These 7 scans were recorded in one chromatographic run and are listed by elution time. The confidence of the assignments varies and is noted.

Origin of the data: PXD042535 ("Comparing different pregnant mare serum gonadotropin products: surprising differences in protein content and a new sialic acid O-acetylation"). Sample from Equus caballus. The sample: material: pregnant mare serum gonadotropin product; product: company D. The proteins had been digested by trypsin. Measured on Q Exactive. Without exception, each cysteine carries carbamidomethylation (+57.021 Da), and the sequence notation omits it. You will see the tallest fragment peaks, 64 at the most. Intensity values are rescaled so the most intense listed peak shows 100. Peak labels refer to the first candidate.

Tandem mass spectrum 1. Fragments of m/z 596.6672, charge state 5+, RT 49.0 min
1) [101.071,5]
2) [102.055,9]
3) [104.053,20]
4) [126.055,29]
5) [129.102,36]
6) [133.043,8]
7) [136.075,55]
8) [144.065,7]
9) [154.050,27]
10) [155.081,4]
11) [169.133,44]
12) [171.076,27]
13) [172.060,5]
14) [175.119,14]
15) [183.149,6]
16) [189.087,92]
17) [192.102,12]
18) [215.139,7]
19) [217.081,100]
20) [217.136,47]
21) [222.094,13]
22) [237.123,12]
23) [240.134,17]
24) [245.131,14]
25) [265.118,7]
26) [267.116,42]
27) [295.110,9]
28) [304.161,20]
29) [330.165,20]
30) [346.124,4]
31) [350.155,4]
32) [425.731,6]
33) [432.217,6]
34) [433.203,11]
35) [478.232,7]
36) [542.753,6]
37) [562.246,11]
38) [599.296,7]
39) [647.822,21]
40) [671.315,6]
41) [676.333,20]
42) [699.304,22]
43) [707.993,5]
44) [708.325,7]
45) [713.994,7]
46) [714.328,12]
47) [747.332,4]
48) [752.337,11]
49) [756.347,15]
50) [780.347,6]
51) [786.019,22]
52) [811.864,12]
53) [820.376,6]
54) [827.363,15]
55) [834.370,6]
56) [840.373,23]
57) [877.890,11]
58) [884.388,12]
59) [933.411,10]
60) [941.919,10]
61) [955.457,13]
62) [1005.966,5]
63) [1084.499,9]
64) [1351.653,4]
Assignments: 175.119 (y1 +R), 304.161 (y2 +E), 433.203 (y3 +E), 562.246 (y4 +E), 699.304 (y5 +H), 350.155 (y5++), 827.363 (y6 +Q), 955.457 (y7 +K), 478.232 (y7++), 1084.499 (y8 +E), 542.753 (y8++), 599.296 (y9++ +L), 647.822 (y10++ +P), 432.217 (y10+++), 1351.653 (y11 +G), 676.333 (y11++), 756.347 (y12++ +C), 820.376 (y13++ +Q), 877.890 (y14++ +D), 941.919 (y15++ +Q), 1005.966 (y16++ +K), 713.994 (y17+++ +E), 752.337 (y18+++ +D), 786.019 (y19+++ +T), 840.373 (y20+++ +Y), 217.081 (b2 +SE), 330.165 (b3 +I), 811.864 (y13-NH3++), 933.411 (y15-NH3++), 189.087 (a2), 155.081 (GP internal), 217.136 (IM-CO internal), 237.123 (YT-CO internal), 245.131 (IM internal), 265.118 (YT internal), 267.116 (MY-CO internal), 295.110 (MY internal), 346.124 (TDE internal), 101.071 (imm Q), 102.055 (imm E), 104.053 (imm M), 133.043 (imm C(cam)), 136.075 (imm Y), 714.328 (y17+++ isotope)
Best hit: SEIMYTDEKQDQCGPLEKQHEEER
Match confidence: 0.99
Mods: only the fixed ones | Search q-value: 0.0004 | Order not fixed by the main ion series: S1-E2

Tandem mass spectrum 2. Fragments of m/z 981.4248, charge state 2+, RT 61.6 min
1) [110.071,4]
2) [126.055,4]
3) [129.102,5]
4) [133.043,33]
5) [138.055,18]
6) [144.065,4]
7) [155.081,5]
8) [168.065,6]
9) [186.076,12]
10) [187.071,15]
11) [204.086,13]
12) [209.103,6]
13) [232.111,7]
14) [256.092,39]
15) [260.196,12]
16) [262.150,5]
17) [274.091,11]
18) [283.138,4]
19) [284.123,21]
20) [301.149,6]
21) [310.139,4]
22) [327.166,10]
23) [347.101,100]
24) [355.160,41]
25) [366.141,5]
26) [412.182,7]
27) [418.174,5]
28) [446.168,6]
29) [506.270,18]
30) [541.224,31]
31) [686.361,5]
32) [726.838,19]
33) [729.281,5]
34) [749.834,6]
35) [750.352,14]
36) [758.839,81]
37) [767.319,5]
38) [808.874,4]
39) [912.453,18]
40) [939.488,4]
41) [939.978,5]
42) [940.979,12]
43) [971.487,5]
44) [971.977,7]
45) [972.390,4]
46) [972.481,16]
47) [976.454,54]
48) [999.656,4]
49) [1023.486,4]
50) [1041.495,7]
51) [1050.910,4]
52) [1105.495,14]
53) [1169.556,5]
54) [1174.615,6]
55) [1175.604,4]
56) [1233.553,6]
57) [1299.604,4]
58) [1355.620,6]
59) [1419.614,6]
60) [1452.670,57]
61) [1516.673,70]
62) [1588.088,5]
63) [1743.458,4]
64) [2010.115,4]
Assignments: 262.150 (y2 +SR), 506.270 (y4 +PF), 750.352 (y6 +PM[Oxidation]), 976.454 (y8 +PE), 1105.495 (y9 +E), 1233.553 (y10 +Q), 1419.614 (y12 +GE), 1516.673 (y13 +P), 758.839 (y13++), 187.071 (b2 +GE), 347.101 (b3 +C), 446.168 (b4 +V), 729.281 (b7 +PGE), 686.361 (y6-CH4SO), 912.453 (y8-CH4SO), 1041.495 (y9-CH4SO), 1169.556 (y10-CH4SO), 1355.620 (y12-CH4SO), 1452.670 (y13-CH4SO), 726.838 (y13-CH4SO++), 749.834 (y13-H2O++), 418.174 (a4), 155.081 (PG internal), 284.123 (PGE internal), 355.160 (QEP internal), 412.182 (PGEQ internal), 541.224 (PGEQE internal), 133.043 (imm C(cam))
Best hit: GECVPGEQEPEPM[Oxidation]PFSR
Match confidence: 0.99
Mods: oxidation on M13 | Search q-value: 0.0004 | Order not fixed by the main ion series: G1-E2, G6-E7, P10-E11, P12-M13, P14-F15, S16-R17

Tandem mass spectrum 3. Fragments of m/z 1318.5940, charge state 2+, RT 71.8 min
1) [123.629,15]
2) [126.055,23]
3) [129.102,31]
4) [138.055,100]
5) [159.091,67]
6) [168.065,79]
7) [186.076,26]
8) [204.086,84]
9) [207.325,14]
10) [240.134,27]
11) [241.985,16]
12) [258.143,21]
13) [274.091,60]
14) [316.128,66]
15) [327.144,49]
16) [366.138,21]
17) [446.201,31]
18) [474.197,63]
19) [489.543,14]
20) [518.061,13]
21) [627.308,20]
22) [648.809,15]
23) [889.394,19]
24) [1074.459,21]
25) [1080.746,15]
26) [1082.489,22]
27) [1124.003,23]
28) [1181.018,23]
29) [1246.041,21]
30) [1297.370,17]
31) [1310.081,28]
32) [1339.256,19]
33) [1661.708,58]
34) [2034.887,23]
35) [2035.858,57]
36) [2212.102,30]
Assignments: 627.308 (y5), 889.394 (y7 +DF), 2034.887 (y17), 474.197 (b4), 1181.018 (b20++), 129.102 (y1-H2O), 258.143 (y2-H2O), 327.144 (b3-H2O), 446.201 (a4), 1310.081 (p-NH3++), 159.091 (imm W)
Best hit: GTWEKPFEPESTTEQDFHVDEK
Match confidence: 0.90
Mods: none | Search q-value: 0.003 | Order not fixed by the main ion series: G1-E4, P6-Q15, D16-F17, H18-D20, E21-K22

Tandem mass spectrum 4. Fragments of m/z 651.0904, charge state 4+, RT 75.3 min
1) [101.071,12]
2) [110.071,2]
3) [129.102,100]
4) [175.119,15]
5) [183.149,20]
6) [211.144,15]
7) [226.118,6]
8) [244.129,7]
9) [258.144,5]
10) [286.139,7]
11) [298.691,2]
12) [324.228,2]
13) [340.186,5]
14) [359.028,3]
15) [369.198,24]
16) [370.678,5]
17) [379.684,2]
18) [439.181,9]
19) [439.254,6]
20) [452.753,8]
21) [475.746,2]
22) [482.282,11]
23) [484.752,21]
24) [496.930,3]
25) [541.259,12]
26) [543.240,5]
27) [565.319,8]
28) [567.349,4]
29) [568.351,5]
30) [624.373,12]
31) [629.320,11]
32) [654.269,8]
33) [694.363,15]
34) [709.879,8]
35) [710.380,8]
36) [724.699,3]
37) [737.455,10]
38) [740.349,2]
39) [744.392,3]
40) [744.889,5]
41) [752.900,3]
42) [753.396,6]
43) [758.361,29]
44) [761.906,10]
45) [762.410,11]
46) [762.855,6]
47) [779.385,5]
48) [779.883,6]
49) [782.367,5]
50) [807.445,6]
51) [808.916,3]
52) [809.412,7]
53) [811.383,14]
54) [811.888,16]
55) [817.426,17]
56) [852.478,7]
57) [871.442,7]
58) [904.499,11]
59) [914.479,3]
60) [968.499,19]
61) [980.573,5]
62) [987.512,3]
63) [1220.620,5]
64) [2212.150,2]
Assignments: 175.119 (y1 +R), 369.198 (y3 +GH), 482.282 (y4 +L), 629.320 (y5 +M[Oxidation]), 758.361 (y6 +E), 379.684 (y6++), 871.442 (y7 +L), 968.499 (y8 +P), 484.752 (y8++), 762.855 (y13++), 811.383 (y14++ +P), 541.259 (y14+++), 286.139 (b3 +DGL), 624.373 (b6 +KPI), 737.455 (b7 +I), 852.478 (b8 +D), 980.573 (b9 +K), 709.879 (b13++), 753.396 (b14++ +S), 817.426 (b15++ +Q), 565.319 (y5-CH4SO), 694.363 (y6-CH4SO), 740.349 (y6-H2O), 370.678 (y6-H2O++), 807.445 (y7-CH4SO), 904.499 (y8-CH4SO), 452.753 (y8-CH4SO++), 475.746 (y8-H2O++), 779.385 (y14-CH4SO++), 744.392 (b14-H2O++), 744.889 (b14-NH3++), 808.916 (b15-NH3++), 258.144 (a3), 183.149 (PI-CO internal), 211.144 (PI internal), 226.118 (QP internal), 244.129 (DK internal), 324.228 (PII internal), 340.186 (PLE internal), 439.181 (PPED internal), 439.254 (PIID internal), 567.349 (PIIDK internal), 654.269 (PPEDSQ internal), 101.071 (imm Q), 110.071 (imm H), 710.380 (b13++ isotope), 779.883 (y14-CH4SO++ isotope), 811.888 (y14++ isotope)
Best hit: DGLKPIIDKPPEDSQPLEM[Oxidation]LGHR
Match confidence: 0.99
Mods: oxidation on M19 | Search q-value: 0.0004 | Order not fixed by the main ion series: D1-L3, K4-I6, P11-D13, G21-H22

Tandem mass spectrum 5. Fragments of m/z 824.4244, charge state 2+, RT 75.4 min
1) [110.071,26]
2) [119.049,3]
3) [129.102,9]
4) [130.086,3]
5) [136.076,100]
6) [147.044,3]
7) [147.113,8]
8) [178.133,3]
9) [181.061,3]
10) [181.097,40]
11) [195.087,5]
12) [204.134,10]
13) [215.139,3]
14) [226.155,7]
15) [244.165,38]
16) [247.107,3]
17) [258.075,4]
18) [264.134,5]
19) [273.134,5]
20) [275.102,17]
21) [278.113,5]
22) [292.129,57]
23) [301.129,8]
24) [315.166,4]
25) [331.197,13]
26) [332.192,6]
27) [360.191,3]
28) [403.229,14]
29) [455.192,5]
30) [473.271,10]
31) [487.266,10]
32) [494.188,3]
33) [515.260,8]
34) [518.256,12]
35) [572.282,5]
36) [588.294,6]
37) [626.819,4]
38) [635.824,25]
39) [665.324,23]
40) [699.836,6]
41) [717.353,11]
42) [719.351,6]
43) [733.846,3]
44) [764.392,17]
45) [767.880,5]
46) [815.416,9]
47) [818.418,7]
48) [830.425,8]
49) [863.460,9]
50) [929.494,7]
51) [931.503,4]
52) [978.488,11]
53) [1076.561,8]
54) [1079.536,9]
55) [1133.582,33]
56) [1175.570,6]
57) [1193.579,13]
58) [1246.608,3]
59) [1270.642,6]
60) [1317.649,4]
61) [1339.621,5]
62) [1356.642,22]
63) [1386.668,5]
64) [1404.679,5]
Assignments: 147.113 (y1 +K), 244.165 (y2 +P), 331.197 (y3 +S), 473.271 (y5 +AA), 588.294 (y6 +D), 830.425 (y8 +LE), 929.494 (y9 +V), 1076.561 (y10 +F), 1133.582 (y11 +G), 1270.642 (y12 +H), 635.824 (y12++), 767.880 (y14++ +TY), 215.139 (b2 +LT), 515.260 (b4 +YH), 572.282 (b5 +G), 719.351 (b6 +F), 818.418 (b7 +V), 931.503 (b8 +L), 1175.570 (b10 +ED), 1246.608 (b11 +A), 1317.649 (b12 +A), 1404.679 (b13 +S), 129.102 (y1-H2O), 130.086 (y1-NH3), 226.155 (y2-H2O), 626.819 (y12-H2O++), 360.191 (b3-H2O), 1386.668 (b13-H2O), 487.266 (a4), 815.416 (p-H2O++), 195.087 (HG internal), 273.134 (YH-CO internal), 301.129 (YH internal), 110.071 (imm H), 136.076 (imm Y)
Best hit: LTYHGFVLEDAASPK
Match confidence: 0.99
Mods: none | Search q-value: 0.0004 | Order not fixed by the main ion series: none
Another precursor seems to contribute: YQYNTDVVFDAQGK, charge 2, m/z 824.39; its peaks: 204.134 (y2), 292.129 (b2), 332.192 (y3), 403.229 (y4), 455.192 (b3), 518.256 (y5), 665.324 (y6), 764.392 (y7), 863.460 (y8), 978.488 (y9), 1079.536 (y10), 1193.579 (y11), 1356.642 (y12)

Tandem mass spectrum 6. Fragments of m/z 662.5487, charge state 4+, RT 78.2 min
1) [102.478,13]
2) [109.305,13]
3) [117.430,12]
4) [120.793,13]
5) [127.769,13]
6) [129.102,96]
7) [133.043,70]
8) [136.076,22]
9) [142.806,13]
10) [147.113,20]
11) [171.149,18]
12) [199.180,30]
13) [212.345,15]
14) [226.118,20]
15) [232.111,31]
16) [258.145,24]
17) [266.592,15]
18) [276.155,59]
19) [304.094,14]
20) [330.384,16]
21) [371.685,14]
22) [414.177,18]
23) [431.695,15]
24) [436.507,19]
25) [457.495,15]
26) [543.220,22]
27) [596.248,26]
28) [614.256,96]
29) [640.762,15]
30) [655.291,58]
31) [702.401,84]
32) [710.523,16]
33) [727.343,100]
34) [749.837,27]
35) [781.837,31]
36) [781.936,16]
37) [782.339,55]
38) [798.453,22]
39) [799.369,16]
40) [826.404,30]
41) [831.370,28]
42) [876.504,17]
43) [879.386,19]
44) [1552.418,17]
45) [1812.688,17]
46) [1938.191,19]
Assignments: 147.113 (y1 +K), 276.155 (y2 +E), 655.291 (y5 +YTD), 781.837 (y13++), 831.370 (y14++ +V), 414.177 (b3 +EFH), 543.220 (b4 +E), 614.256 (b5 +A), 727.343 (b6 +I), 826.404 (b7 +V), 129.102 (y1-H2O), 258.145 (y2-H2O), 799.369 (y14-CH4SO++), 596.248 (b5-H2O), 749.837 (b13-H2O++), 304.094 (GMD internal), 133.043 (imm C(cam)), 136.076 (imm Y), 782.339 (y13++ isotope)
Best hit: EFHEAIVCVGMDKSEIM[Oxidation]YTDEK
Match confidence: 0.55
Competing matches: EFHEAIVCVGM[Oxidation]DKSEIMYTDEK [0.30]
Positional isomers that this scan does not fully resolve.

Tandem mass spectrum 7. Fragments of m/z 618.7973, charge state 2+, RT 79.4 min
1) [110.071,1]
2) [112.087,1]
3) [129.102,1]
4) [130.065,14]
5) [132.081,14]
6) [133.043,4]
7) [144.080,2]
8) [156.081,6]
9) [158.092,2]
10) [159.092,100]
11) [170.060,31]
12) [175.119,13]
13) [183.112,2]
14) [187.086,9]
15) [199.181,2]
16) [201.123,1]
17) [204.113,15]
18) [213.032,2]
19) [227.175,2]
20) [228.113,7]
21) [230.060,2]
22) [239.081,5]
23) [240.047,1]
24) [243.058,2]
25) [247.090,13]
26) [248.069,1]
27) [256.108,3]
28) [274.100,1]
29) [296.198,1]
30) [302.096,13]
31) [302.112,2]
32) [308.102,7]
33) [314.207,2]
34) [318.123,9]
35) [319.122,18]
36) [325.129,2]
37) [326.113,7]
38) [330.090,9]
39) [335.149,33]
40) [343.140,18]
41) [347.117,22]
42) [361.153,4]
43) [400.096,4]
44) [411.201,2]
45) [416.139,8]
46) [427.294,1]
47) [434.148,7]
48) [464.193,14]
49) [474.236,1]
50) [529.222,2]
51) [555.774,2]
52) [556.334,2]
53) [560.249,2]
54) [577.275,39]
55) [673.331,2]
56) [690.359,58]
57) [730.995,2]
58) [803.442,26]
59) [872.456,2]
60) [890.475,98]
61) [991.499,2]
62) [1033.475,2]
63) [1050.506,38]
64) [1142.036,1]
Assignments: 175.119 (y1 +R), 335.149 (y2 +C), 464.193 (y3 +E), 577.275 (y4 +L), 690.359 (y5 +I), 803.442 (y6 +I), 890.475 (y7 +S), 1050.506 (y8 +C), 347.117 (b2 +WC), 434.148 (b3 +S), 158.092 (y1-NH3), 318.123 (y2-NH3), 560.249 (y4-NH3), 673.331 (y5-NH3), 872.456 (y7-H2O), 1033.475 (y8-NH3), 416.139 (b3-H2O), 529.222 (b4-H2O), 319.122 (a2), 183.112 (SI-H2O internal), 199.181 (II-CO internal), 201.123 (SI internal), 227.175 (II internal), 230.060 (CS-H2O internal), 248.069 (CS internal), 296.198 (SII-H2O internal), 314.207 (SII internal), 343.140 (CSI-H2O internal), 361.153 (CSI internal), 427.294 (SIIL internal), 474.236 (CSII internal), 112.087 (imm R-NH3), 133.043 (imm C(cam)), 159.092 (imm W)
Best hit: WCSIILECR
Match confidence: 0.99
Mods: only the fixed ones | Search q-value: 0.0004 | Order not fixed by the main ion series: none